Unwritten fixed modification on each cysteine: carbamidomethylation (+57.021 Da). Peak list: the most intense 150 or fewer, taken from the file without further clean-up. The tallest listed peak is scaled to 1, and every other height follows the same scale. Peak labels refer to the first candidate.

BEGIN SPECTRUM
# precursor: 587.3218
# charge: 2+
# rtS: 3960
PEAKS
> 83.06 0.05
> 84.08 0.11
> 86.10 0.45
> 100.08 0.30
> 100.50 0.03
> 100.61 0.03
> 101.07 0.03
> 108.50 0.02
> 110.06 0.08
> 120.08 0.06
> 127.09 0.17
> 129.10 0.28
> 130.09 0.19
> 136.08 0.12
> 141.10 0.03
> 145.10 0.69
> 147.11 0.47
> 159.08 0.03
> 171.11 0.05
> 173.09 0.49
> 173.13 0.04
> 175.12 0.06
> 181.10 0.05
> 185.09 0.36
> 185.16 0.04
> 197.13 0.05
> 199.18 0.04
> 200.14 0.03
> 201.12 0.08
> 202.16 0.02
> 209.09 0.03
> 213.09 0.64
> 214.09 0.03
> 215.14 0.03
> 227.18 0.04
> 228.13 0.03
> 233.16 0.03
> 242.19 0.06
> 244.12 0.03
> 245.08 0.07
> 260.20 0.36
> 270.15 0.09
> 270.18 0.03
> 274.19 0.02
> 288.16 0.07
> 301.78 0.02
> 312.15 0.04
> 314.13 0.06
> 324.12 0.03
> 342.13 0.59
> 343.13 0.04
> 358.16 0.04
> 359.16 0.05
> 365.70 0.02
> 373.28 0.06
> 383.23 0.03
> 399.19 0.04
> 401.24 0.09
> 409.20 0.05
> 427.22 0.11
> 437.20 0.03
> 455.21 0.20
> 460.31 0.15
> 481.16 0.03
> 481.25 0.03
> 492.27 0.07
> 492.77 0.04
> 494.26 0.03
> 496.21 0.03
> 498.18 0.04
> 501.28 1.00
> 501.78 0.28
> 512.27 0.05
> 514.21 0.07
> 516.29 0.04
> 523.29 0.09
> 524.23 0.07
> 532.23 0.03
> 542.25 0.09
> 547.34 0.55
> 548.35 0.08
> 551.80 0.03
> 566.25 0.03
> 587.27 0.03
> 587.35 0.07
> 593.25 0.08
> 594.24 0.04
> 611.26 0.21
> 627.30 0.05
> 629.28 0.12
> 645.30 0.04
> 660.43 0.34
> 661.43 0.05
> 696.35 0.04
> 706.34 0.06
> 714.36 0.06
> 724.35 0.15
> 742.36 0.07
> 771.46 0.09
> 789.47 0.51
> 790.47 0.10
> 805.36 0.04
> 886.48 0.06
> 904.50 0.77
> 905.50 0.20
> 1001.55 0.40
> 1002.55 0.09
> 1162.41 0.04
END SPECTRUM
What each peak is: y1 (147.11), y2 (260.20), y3 (373.28), y4 (460.31), y5 (547.34), y6 (660.43), y7 (789.47), y8 (904.50), y9 (1001.55), y9(2+) (501.28), y10(2+) (551.80), b2 (173.09), b3 (270.15), b5 (514.21), b6 (627.30), y1-H2O (129.10), y1-NH3 (130.09), y2-H2O (242.19), y7-H2O (771.46), y9-H2O(2+) (492.27), a2 (145.10), IS-CO internal (173.13), PD-CO internal (185.09), IL-CO internal (199.18), IS internal (201.12), PD internal (213.09), IL internal (227.18), DE internal (245.08), ISS internal (288.16), TPD internal (314.13), PDE-H2O internal (324.12), PDE internal (342.13), DEI internal (358.16), ISSI internal (401.24), PDEI internal (455.21), PDEIS internal (542.25), PDEISS internal (629.28), K-NH3 immonium (84.08), L/I immonium (86.10), PD internal isotope (214.09), PDE internal isotope (343.13), y9-H2O(2+) isotope (492.77), y9(2+) isotope (501.78), y5 isotope (548.35), y6 isotope (661.43), y7 isotope (790.47), y8 isotope (905.50), y9 isotope (1002.55)
Top hit: ATPDEISSILK
P(correct): 0.99
Chemical formula: C51H88N12O19
Bonds covered: 10 of 10
Protein match: Cone cGMP-specific 3',5'-cyclic phosphodiesterase subunit alpha' (Pde6c, Q91ZQ1)
Location: 462-472
Taxon: Mus musculus
Precursor neutral mass: 1172.629 Da
Order taken from the database: none

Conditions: Organisms in this study: Bos taurus and Mus musculus. Recorded for this sample: material: retina serial section; section number: 3. Enzyme: trypsin. Fragment spectra were generated by HCD and measured on Q Exactive HF.